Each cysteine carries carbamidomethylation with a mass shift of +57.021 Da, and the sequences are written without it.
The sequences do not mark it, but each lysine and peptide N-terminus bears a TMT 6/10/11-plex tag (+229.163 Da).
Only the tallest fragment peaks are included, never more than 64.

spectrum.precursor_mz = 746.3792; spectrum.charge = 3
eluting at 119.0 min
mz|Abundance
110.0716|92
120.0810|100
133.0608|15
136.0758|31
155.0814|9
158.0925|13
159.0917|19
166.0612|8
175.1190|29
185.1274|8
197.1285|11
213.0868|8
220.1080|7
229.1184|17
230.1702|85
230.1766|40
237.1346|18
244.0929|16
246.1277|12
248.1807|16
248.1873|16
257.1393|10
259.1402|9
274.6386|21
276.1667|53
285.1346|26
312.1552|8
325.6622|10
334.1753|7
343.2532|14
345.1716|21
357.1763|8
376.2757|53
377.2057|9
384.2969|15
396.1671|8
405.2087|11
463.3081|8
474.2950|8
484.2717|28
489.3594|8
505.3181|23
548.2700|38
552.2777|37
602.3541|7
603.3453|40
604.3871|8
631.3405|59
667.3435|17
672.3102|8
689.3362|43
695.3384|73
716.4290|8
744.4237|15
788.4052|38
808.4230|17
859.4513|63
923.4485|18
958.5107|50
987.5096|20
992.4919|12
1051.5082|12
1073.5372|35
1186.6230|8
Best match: M[Oxidation]NGFIDQIDGIVHFETR
Posterior probability: 0.99
Mods: oxidation on M1; Elemental formula: C96[13C]4H154N25[15N]O30S; Precursor mass error: +0.4 ppm; Bonds covered: 14 of 16; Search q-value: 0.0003; Precursor neutral mass: 2236.116 Da; Order taken from the database: N2-G3, G10-I11
Fragment annotation: 110.07 -> imm H, 120.08 -> imm F, 158.09 -> y1-NH3, 175.12 -> y1, 229.12 -> int ID, 230.17 -> intact tag, 237.13 -> int VH, 244.09 -> int DQ, 257.14 -> int HF-CO, 259.14 -> y2-NH3, 276.17 -> y2, 285.13 -> int HF, 345.17 -> y5 2+, 357.18 -> int IDQ, 377.21 -> b1, 405.21 -> y3, 484.27 -> b3-CH4SO, 548.27 -> b3, 552.28 -> y4, 631.34 -> b4-CH4SO, 667.34 -> a4, 672.31 -> y5-NH3, 689.34 -> y5, 695.34 -> b4, 744.42 -> b5-CH4SO, 788.41 -> y6, 808.42 -> b5, 859.45 -> b6-CH4SO, 923.45 -> b6, 958.51 -> y8, 987.51 -> b7-CH4SO, 1051.51 -> b7, 1073.54 -> y9, 1186.62 -> y10

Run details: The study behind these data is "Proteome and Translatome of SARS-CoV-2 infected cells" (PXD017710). Species of origin: Homo sapiens. Sample details: run type: fraction series; material: cells; fraction: 5. The protease used was trypsin. Recorded with HCD fragmentation (instrument: Q Exactive HF).